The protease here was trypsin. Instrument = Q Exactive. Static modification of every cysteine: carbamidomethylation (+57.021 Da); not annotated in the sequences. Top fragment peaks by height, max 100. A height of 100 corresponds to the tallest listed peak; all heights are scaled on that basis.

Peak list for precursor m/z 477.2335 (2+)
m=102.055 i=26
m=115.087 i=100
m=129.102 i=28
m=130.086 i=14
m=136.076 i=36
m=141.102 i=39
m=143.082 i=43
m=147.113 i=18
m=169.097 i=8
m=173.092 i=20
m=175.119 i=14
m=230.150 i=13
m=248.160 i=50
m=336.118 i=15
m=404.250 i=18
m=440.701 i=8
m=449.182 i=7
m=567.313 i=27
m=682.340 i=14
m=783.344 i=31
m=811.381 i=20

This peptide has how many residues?
Peptide length = 9 residues.

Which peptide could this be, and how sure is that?
AAEDYGVTK
Probability correct: 0.99

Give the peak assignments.
115.087: a2 | 248.160: y2 | 143.082: b2 | 136.076: imm(Y) | 129.102: y1-18 | 567.313: y5 | 102.055: imm(E) | 811.381: y7 | 404.250: y4 | 147.113: y1 | 336.118: DYG internal | 682.340: y6 | 130.086: y1-17 | 230.150: y2-18